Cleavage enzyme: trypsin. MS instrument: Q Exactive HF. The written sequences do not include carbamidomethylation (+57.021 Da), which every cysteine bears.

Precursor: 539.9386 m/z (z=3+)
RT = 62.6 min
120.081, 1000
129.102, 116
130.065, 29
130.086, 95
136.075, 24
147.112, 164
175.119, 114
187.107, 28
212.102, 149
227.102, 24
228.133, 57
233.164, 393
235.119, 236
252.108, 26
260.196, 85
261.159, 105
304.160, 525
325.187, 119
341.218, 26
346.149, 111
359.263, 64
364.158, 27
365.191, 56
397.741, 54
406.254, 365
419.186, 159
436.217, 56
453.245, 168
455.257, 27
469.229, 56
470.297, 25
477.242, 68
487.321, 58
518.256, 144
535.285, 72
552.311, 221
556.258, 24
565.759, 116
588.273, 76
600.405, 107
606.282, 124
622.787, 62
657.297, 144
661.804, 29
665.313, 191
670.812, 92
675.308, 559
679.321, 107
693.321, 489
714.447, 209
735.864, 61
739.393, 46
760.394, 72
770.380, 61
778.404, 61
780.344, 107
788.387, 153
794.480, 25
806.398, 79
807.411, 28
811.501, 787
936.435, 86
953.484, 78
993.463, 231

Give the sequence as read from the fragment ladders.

Precursor (3+) at m/z 539.9386: neutral mass 1616.794 Da.

y ladder as read from the C-terminus, with water plus a proton (19.018) as the base:
y1 175.119: +156.101 = R
y2 304.160: +129.041 = E
y3 419.186: +115.026 = D
y4 518.256: +99.070 = V
y5 665.313: +147.057 = F
y6 780.344: +115.031 = D
y(n) 936.435: +156.091 = a gap consistent with R, or G + V
y(n) 993.463: +57.028 = G
Gap from the last y ion to MH+: 624.34 = unidentified residues

The b series is read from the N-terminus and starts from a proton (1.007):
b2 261.159: +260.152 = a gap consistent with F + L/I
b(n) 739.393: +478.234 = unidentified residues
b(n) 953.484: +214.091 = a gap consistent with D + V

The complement of y 993.463 lies 364.19 from b 261.159: unidentified residues
The complement of y 936.435 lies 57.02 from b 739.393: G
The complement of y 780.344 lies 99.07 from b 739.393: V

Together the steps give <gap 260.152><gap 364.19>GGVDFVDER, with each open stretch written as its mass.

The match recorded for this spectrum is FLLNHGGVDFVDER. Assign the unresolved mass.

FL accounts for the 260.152 gap (calc. 260.152).
LNH accounts for the 364.19 gap (calc. 364.186).
Peptide mass: 1616.795 Da (calculated).

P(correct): 99%
Assigned peaks:
F immonium: 120.081
y(1): 175.119
a(2): 233.164
int HGG: 252.108
b(2): 261.159
y(2): 304.160
int LLN: 341.218
int LNH: 365.191
y(3): 419.186
b(9)²⁺: 477.242
y(4): 518.256
y(10)²⁺: 565.759
y(11)²⁺: 622.787
y(5): 665.313
y(12)-NH3²⁺: 670.812
y(12)²⁺: 679.321
y(13)²⁺: 735.864
b(7): 739.393
y(6): 780.344
y(8): 936.435
b(9): 953.484
y(9): 993.463
Further peaks fit a co-eluting peptide: HPELESIPNLQVIK, 3+, precursor 539.64. Ions: y(1) 147.112, b(2) 235.119, y(2) 260.196, y(3) 359.263, b(3) 364.158, y(4) 487.321, y(5) 600.405, b(5) 606.282, b(6) 693.321, y(6) 714.447, b(7) 806.398, y(7) 811.501